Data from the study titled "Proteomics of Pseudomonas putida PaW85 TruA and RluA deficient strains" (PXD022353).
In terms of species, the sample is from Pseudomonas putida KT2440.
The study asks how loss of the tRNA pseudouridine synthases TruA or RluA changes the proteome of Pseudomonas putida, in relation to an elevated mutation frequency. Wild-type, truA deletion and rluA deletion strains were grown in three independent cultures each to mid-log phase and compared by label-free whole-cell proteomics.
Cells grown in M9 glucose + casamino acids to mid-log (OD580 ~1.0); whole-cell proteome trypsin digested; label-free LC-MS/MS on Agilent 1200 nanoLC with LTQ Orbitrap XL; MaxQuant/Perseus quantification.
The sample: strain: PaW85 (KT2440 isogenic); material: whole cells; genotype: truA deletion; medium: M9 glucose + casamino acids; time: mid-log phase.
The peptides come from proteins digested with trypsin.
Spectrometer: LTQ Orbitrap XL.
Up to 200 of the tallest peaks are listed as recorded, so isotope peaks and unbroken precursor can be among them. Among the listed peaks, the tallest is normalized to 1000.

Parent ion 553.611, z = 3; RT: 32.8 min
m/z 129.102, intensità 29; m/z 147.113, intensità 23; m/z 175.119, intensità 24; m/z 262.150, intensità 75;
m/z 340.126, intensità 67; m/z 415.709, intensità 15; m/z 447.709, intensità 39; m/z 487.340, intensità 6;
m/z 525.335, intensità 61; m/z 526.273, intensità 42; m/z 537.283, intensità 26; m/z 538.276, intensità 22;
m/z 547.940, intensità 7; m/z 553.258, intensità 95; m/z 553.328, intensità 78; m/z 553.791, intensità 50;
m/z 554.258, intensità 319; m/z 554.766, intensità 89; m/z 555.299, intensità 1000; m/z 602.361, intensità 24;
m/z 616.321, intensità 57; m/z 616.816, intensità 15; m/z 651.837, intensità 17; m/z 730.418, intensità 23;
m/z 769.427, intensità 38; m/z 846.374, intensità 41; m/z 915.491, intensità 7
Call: QNNAGTSAGQQDIARK
Confidence: 0.90
Competing matches: n/a
Chemical formula: C65H111N25O26 | Theoretical neutral mass: 1657.8132 Da | Matched intensity: 13% | Bond coverage: 8 of 15 | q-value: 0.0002 | Protein's organism: Pseudomonas putida | Order not fixed by the main ion series: Q1-N3, G5-T6, S7-A8, G9-Q10, I13-R15
Assignments: 129.102 (y1-H2O), 147.113 (y1), 340.126 (b3-NH3), 487.340 (y4), 537.283 (y10++), 547.940 (precursor-NH3+++), 602.361 (y5), 616.321 (y12++), 651.837 (y13++), 730.418 (y6), 915.491 (y8)